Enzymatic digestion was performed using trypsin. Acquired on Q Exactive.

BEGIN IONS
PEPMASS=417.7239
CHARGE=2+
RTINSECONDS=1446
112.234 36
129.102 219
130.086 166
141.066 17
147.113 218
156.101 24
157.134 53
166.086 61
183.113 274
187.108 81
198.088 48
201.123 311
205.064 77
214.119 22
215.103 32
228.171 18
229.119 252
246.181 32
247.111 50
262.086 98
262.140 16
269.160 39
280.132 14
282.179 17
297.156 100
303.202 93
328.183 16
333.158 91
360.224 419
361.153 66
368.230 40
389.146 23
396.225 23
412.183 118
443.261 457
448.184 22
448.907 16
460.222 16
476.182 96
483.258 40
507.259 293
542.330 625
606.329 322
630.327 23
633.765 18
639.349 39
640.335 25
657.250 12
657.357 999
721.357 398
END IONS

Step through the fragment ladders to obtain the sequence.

With a charge of 2+, the precursor at m/z 417.7239 amounts to 833.433 Da as a neutral molecule.

We read the y series from the C-terminus, starting from water plus a proton (19.018):
y1 147.113: +128.095 = K
y2 246.181: +99.068 = V
y? 606.329: +360.148 = an open gap
y? 721.357: +115.028 = D
Beyond the last y ion, up to the whole peptide (MH+): 113.08 = L/I

With a proton (1.007) as the starting point, the b ladder from the N-terminus reads:
b2 229.119: +228.112 = a gap consistent with D + L/I, or E + V, or M + P
b3 389.146: +160.027 = C(+57.02)
b4 476.182: +87.036 = S
MH+ less water exceeds the last b ion by 340.25, corresponding to an open gap

Joining the ladders at b 476.182 and y 246.181: 113.08 = L/I

The peptide that matches is IDC(cam)SLVK, with a calculated mass of 833.432 Da. The ladders do not distinguish L from I.

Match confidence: firm
Fragment ions: 147.11 y1, 246.18 y2, 606.33 y5, 721.36 y6, 229.12 b2, 389.15 b3, 476.18 b4, 129.10 y1-H2O, 130.09 y1-NH3, 228.17 y2-H2O, 201.12 a2, 361.15 a3, 448.18 a4, 460.22 int(C(cam)SLV)